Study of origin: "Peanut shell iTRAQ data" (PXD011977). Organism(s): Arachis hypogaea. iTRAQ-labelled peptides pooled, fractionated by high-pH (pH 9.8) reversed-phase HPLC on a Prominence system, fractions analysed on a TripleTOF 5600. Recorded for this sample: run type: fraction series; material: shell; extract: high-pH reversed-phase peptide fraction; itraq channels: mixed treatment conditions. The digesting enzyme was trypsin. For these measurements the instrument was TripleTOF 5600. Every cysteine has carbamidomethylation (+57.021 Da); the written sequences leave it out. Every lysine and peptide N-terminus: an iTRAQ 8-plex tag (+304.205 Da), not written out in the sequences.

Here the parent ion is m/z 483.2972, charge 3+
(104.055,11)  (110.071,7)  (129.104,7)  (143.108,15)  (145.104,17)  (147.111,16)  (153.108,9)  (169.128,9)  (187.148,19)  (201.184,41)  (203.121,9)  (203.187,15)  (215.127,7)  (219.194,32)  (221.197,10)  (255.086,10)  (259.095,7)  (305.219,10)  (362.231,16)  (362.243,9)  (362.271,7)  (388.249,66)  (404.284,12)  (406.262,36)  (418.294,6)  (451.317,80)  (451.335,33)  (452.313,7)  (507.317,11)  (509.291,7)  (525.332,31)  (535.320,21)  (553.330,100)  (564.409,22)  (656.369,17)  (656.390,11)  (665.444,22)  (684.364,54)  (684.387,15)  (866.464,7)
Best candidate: TFMVTLK, confident
Mods: only the fixed ones; Mass error: -2.2 ppm; Bonds covered: 6 of 6; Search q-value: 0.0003
Peak assignments:
(104.055,11)(immonium M)  (110.071,7)(?)  (129.104,7)(?)  (143.108,15)(?)  (145.104,17)(?)  (147.111,16)(?)  (153.108,9)(?)  (169.128,9)(?)  (187.148,19)(?)  (201.184,41)(?)  (203.121,9)(?)  (203.187,15)(?)  (215.127,7)(?)  (219.194,32)(?)  (221.197,10)(?)  (255.086,10)(?)  (259.095,7)(?)  (305.219,10)(?)  (362.231,16)(?)  (362.243,9)(?)  (362.271,7)(?)  (388.249,66)(?)  (404.284,12)(?)  (406.262,36)(b1)  (418.294,6)(?)  (451.317,80)(y1)  (451.335,33)(?)  (452.313,7)(?)  (507.317,11)(?)  (509.291,7)(?)  (525.332,31)(a2)  (535.320,21)(b2-H2O)  (553.330,100)(b2)  (564.409,22)(y2)  (656.369,17)(a3)  (656.390,11)(?)  (665.444,22)(y3)  (684.364,54)(b3)  (684.387,15)(?)  (866.464,7)(b5-H2O)